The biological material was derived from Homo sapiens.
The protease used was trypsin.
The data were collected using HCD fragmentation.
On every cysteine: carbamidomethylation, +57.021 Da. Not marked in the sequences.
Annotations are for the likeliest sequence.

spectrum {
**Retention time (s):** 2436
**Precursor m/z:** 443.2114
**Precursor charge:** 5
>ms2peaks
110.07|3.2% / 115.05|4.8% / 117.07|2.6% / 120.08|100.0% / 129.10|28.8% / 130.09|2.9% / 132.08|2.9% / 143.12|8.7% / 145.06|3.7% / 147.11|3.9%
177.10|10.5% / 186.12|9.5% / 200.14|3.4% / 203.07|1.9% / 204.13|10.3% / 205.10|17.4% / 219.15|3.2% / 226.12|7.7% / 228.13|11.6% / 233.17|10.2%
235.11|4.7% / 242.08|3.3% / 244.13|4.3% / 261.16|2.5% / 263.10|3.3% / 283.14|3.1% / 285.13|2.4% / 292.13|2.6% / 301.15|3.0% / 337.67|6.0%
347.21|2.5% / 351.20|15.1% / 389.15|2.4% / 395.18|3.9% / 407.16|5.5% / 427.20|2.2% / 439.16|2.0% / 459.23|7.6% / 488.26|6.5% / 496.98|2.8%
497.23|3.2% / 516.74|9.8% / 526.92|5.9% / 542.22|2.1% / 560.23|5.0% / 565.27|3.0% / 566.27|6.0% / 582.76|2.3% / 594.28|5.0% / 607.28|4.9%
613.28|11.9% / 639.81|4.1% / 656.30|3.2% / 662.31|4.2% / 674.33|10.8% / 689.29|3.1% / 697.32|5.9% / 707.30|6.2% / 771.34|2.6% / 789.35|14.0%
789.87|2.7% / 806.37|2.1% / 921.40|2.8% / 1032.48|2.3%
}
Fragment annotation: y1 +K (147.11) | y2 +G (204.13) | y3 +F (351.20) | y4 +H (488.26) | y6 +GE (674.33) | y6++ (337.67) | y7 +D (789.35) | y7++ (395.18) | y8++ +K (459.23) | y9 +D (1032.48) | y9++ (516.74) | y10++ +V (566.27) | y11++ +F (639.81) | y12++ +D (697.32) | y14+++ +GK (526.92) | y15+++ +D (565.27) | y16+++ +S (594.28) | y17+++ +G (613.28) | y18+++ +F (662.31) | b2 +GG (115.05) | b3 +I (228.13) | y1-H2O (129.10) | y1-NH3 (130.09) | y2-H2O (186.12) | y7-H2O (771.34) | a3 (200.14) | internal GS-CO (117.07) | internal GS (145.06) | internal FG-CO (177.10) | internal SD (203.07) | internal FG (205.10) | internal IF-CO (233.17) | internal DF-CO (235.11) | internal KD (244.13) | internal IF (261.16) | internal DF (263.10) | internal HF (285.13) | internal FGS (292.13) | internal DGK (301.15) | internal FGSD (407.16) | internal DGEH (439.16) | immonium H (110.07) | immonium F (120.08)
Assignment: GGIFGSDGKDFVDKDGEHFGK, confident, 99%
Modifications: none
Theoretical neutral mass: 2211.0233 Da
Share of listed intensity explained: 83%
Bonds covered: 17 of 20
Taxon: Homo sapiens
Residues the ladder does not order: G8-K9, G16-E17